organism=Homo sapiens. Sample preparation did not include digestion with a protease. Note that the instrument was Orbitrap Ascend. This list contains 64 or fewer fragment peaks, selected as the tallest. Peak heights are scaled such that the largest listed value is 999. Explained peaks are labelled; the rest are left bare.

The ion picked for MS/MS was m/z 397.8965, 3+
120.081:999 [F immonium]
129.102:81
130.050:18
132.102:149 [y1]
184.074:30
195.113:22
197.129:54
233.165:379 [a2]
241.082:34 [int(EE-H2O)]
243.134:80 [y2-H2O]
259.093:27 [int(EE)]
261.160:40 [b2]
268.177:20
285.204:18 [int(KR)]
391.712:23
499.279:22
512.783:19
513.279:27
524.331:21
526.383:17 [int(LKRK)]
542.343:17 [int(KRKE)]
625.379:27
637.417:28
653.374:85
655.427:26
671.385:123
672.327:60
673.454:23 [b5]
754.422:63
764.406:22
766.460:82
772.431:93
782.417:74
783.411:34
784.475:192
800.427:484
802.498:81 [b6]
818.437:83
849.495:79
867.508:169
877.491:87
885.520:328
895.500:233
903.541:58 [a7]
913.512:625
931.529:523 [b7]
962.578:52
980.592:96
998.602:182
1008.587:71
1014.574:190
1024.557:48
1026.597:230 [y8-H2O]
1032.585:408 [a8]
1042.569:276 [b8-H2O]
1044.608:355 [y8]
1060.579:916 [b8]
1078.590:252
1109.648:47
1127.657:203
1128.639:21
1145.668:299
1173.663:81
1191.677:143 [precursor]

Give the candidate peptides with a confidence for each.
FLKRKEEEL
Match confidence: 99%

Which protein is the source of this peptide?
Protein SPT2 homolog (SPTY2D1, Q68D10), residues 47 to 55.

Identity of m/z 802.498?
The peak at m/z 802.498 is b6: the first 6 residues (FLKRKE), charge 1+.